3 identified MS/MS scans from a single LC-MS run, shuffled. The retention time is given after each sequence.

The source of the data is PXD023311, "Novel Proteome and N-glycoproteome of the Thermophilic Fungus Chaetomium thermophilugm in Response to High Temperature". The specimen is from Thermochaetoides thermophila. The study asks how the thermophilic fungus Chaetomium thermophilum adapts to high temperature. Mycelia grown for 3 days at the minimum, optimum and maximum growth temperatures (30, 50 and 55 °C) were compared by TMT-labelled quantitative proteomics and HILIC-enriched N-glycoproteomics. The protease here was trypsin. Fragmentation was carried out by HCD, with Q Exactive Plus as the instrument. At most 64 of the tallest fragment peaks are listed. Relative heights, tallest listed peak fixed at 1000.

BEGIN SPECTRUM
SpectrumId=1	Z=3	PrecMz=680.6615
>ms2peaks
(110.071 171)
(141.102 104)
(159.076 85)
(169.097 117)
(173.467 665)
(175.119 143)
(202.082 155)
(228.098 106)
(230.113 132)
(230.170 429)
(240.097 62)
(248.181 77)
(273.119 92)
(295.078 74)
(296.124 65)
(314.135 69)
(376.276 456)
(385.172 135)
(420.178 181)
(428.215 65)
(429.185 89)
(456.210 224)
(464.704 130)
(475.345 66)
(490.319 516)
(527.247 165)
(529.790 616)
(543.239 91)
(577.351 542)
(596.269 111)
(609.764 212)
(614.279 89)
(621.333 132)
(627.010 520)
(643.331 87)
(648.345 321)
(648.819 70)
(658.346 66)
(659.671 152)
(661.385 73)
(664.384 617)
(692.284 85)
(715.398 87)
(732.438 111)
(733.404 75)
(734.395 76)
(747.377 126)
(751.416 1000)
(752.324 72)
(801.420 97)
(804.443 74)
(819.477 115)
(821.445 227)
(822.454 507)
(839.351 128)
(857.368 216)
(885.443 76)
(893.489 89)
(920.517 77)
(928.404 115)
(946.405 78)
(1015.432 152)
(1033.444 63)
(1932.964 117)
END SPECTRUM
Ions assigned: 376.276: y1 +K(+229.16) | 490.319: y2 +N | 577.351: y3 +S | 664.384: y4 +S | 751.416: y5 +S | 822.454: y6 +A | 893.489: y7 +A | 169.097: b2 +AP | 385.172: b4 +SE | 456.210: b5 +A | 527.247: b6 +A | 614.279: b7 +S | 946.405: b11 | 1033.444: b12 +S | 733.404: y5-H2O | 734.395: y5-NH3 | 804.443: y6-H2O | 596.269: b7-H2O | 857.368: b10-H2O | 928.404: b11-H2O | 1015.432: b12-H2O | 141.102: a2 | 428.215: a5 | 159.076: int(AS) | 202.082: int(SN) | 230.113: int(AAS) | 273.119: int(ASN) | 296.124: int(PSE-H2O) | 314.135: int(PSE) | 543.239: int(PSEAAS) | 230.170: cleaved tag
ID: APSEAASSSSASNAASSSNK(+229.16) 99%
tR = 10.7 min

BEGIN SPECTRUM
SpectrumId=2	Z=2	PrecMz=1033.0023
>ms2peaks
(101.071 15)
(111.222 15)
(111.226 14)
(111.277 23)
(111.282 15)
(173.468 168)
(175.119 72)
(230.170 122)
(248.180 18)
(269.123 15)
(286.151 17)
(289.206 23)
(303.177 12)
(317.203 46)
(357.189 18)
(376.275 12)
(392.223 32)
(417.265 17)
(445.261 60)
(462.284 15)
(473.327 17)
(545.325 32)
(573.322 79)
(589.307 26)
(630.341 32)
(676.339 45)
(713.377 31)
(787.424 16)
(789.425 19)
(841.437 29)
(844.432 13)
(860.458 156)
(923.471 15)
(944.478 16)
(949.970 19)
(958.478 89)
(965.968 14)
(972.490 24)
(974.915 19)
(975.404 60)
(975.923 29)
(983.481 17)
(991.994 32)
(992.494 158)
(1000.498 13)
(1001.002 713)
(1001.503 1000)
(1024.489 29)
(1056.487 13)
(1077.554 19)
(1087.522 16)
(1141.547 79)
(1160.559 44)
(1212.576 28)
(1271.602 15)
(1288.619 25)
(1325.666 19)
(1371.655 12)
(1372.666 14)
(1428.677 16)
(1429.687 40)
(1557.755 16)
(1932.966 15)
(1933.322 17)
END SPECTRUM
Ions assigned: 175.119: y1 +R | 303.177: y2 +Q | 589.307: y5 +SQA | 676.339: y6 +S | 789.425: y7 +L | 860.458: y8 +A | 1160.559: y11 +GQD | 1288.619: y12 +Q | 317.203: b1 +(+229.16)-S | 445.261: b2 +Q | 573.322: b3 +Q | 630.341: b4 +G | 286.151: y2-NH3 | 357.189: y3-NH3 | 1271.602: y12-NH3 | 1428.677: y14-CH4SO | 713.377: b5-CH4SO | 841.437: b6-CH4SO | 1141.547: b9-CH4SO | 1212.576: b10-CH4SO | 1325.666: b11-CH4SO | 1371.655: b11-H2O | 289.206: a1 | 417.265: a2 | 545.325: a3 | 1001.002: precursor-CH4SO 2+ | 1024.489: precursor-NH3 2+ | 101.071: Imm-Q | 230.170: cleaved tag | 1001.503: precursor-CH4SO 2+ M+1 | 1372.666: b11-H2O M+1
ID: (+229.16)-SQQGM(+15.99)QGQDALSSQAQR 99%
tR = 13.2 min

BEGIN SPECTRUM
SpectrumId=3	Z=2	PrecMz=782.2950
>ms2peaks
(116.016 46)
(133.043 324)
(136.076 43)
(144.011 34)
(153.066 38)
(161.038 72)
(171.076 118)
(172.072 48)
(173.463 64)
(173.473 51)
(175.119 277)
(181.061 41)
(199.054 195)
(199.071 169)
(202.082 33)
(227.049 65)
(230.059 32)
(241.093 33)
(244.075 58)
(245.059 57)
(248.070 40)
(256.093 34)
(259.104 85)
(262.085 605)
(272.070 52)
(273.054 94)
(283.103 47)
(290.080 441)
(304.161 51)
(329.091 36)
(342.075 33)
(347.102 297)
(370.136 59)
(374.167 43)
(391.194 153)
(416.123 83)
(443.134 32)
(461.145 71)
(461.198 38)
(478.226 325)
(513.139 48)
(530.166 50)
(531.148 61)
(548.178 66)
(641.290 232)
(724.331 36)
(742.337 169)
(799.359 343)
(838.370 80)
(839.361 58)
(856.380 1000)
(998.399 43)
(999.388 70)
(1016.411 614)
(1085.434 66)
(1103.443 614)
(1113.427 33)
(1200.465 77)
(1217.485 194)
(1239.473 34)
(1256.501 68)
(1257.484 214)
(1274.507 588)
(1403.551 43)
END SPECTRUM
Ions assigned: 175.119: y1 +R | 304.161: y2 +E | 391.194: y3 +S | 478.226: y4 +S | 641.290: y5 +Y | 742.337: y6 +T | 799.359: y7 +G | 856.380: y8 +G | 1016.411: y9 +C(+57.02) | 1103.443: y10 +S | 1217.485: y11 +N | 1274.507: y12 +G | 1403.551: y13 +E | 290.080: b2 +C(+57.02)E | 347.102: b3 +G | 461.145: b4 +N | 548.178: b5 +S | 374.167: y3-NH3 | 461.198: y4-NH3 | 724.331: y6-H2O | 838.370: y8-H2O | 839.361: y8-NH3 | 998.399: y9-H2O | 999.388: y9-NH3 | 1085.434: y10-H2O | 1200.465: y11-NH3 | 1256.501: y12-H2O | 1257.484: y12-NH3 | 272.070: b2-H2O | 329.091: b3-H2O | 443.134: b4-H2O | 530.166: b5-H2O | 531.148: b5-NH3 | 133.043: a1 | 262.085: a2 | 172.072: int(GN) | 202.082: int(NS) | 230.059: int(SC(+57.02)-H2O) | 241.093: int(GNS-H2O) | 248.070: int(SC(+57.02)) | 259.104: int(GNS) | 136.076: Imm-Y
ID: C(+57.02)EGNSC(+57.02)GGTYSSER 99%
tR = 8.1 min